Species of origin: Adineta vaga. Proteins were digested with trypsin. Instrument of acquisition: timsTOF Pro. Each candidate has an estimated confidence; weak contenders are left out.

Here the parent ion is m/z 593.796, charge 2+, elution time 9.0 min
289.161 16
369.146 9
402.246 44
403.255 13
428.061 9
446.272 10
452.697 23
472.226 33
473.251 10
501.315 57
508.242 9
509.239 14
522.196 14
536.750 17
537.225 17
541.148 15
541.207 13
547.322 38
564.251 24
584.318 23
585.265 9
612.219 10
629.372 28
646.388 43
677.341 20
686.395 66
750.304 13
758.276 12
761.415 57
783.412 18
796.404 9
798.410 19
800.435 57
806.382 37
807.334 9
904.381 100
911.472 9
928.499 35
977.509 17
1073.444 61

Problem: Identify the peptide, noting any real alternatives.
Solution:
1. EEQNGQVINR, 99%

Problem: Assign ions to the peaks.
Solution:
- y2, 289.161
- y3, 402.246
- y4, 501.315
- y5, 629.372
- y6, 686.395
- y7, 800.435
- y8, 928.499
- y7-NH3, 783.412
- y8-NH3, 911.472

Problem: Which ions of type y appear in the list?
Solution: y2, y3, y4, y5, y6, y7 and y8.

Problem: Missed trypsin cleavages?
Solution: None.

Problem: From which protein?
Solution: Tyrosine specific protein phosphatases domain-containing protein (XAT740_LOCUS36820, A0A815PKS3, Adineta ricciae), residues 836 to 845; the same sequence is also encoded elsewhere (other genes: 6).